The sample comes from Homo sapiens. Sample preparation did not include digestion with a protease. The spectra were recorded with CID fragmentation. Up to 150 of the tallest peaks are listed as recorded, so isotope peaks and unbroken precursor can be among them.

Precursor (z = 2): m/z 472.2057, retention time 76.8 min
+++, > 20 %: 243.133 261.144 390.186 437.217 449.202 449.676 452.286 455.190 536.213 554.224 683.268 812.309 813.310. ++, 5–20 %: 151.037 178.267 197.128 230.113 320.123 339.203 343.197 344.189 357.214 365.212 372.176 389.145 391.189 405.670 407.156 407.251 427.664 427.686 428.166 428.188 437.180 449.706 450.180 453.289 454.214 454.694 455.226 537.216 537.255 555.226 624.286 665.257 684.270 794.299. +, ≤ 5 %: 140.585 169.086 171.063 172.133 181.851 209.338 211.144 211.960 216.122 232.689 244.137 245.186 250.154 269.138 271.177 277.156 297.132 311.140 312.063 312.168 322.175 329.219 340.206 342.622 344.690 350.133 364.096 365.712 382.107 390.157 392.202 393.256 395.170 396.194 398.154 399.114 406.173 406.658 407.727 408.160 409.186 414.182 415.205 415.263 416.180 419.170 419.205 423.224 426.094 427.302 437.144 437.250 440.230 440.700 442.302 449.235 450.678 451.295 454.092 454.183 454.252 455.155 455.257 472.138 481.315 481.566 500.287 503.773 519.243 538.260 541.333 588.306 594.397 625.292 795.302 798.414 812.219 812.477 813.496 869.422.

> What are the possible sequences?
DGFSFEEI
Estimated confidence: 99%
Competing matches: none close

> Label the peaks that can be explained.
- b7, 812.309
- b6, 683.268
- y3, 390.186
- y2-H2O, 243.133
- b7 M+1, 813.310
- b5, 554.224
- b5-H2O, 536.213
- y2, 261.144
- b4, 407.156
- b6 M+1, 684.270
- y4, 537.255
- y3-H2O, 372.176
- b6-H2O, 665.257
- b7-H2O, 794.299
- y5, 624.286
- b3, 320.123
- b5 M+1, 555.226
- b5-H2O M+1, 537.216
- b4-H2O, 389.145
- y3 M+1, 391.189
- b7-H2O M+1, 795.302
- y5 M+1, 625.292
- b4 M+1, 408.160
- y2-H2O M+1, 244.137
- y4 M+1, 538.260
- y4-H2O, 519.243

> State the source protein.
Cullin-4A (CUL4A, Q13619), residues 606 to 613.

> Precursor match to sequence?
The calculated m/z equals 472.2058; accordingly, the error equals -0.2 ppm.